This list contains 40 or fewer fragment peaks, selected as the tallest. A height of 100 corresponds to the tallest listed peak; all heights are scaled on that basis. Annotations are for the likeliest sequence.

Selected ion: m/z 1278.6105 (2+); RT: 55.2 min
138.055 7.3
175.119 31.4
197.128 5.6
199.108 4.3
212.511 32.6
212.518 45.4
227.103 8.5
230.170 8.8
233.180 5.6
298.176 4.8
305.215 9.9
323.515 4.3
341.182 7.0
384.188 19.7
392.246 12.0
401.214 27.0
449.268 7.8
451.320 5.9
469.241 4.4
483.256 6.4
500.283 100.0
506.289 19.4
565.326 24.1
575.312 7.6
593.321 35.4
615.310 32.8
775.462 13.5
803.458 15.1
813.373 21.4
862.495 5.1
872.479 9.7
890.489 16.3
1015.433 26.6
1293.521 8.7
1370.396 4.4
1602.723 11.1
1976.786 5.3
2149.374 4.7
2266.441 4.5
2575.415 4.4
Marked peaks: 175.119 [y1], 197.128 [PV internal], 199.108 [PE-28 internal], 227.103 [PE internal], 298.176 [SPL internal], 305.215 [intact tag], 384.188 [y3-17], 392.246 [b1], 401.214 [y3], 449.268 [b2], 483.256 [y4-17], 500.283 [y4], 506.289 [b3], 565.326 [a4], 575.312 [b4-18], 593.321 [b4], 615.310 [y5], 775.462 [a6], 803.458 [b6], 813.373 [y7-64], 862.495 [a7], 872.479 [b7-18], 890.489 [b7], 1015.433 [y9-64], 1293.521 [y11-64], 1602.723 [y14-64]
Hits: {"(+304.21)-SGGSPLSPVIYDSDM(+15.99)DDVPER": "99%"}
PTMs: a TMTpro tag on the N-terminus and oxidation on M15
Molecular formula: C102[13C]7H171N25[15N]2O41S
Calculated monoisotopic mass: 2555.2022 Da
Precursor mass error: +1.7 ppm
Intensity explained: 77%
Backbone bonds with an ion: 10 of 20
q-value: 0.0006
Order taken from the database: P5-L6, P8-D16, P19-E20

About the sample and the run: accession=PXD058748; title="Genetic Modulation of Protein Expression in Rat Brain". The sample was prepared from Rattus norvegicus. Sample details: material: whole brain. Proteins were cut into peptides with trypsin. Mass spectrometer Orbitrap Fusion, fragmentation HCD.